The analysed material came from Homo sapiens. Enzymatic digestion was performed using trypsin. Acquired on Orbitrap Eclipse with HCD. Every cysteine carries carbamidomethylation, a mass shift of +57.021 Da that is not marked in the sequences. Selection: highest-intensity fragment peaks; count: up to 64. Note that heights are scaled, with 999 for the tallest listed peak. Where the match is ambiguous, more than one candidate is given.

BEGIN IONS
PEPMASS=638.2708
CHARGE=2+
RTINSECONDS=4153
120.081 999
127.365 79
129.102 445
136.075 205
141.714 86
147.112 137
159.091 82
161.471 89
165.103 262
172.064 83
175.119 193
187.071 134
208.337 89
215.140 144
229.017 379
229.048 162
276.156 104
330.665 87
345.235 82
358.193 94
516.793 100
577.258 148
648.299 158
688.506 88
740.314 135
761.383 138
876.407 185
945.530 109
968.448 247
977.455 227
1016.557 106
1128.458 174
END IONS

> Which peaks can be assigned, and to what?
y1 147.112 | y2 276.156 | y4 577.258 | y5 740.314 | y7 968.448 | y8 1128.458 | y1-H2O 129.102 | immonium F 120.081 | immonium Y 136.075 | immonium W 159.091

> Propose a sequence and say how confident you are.
FCDLYWDEK
Confidence: high, 99%
Alternative assignments: n/a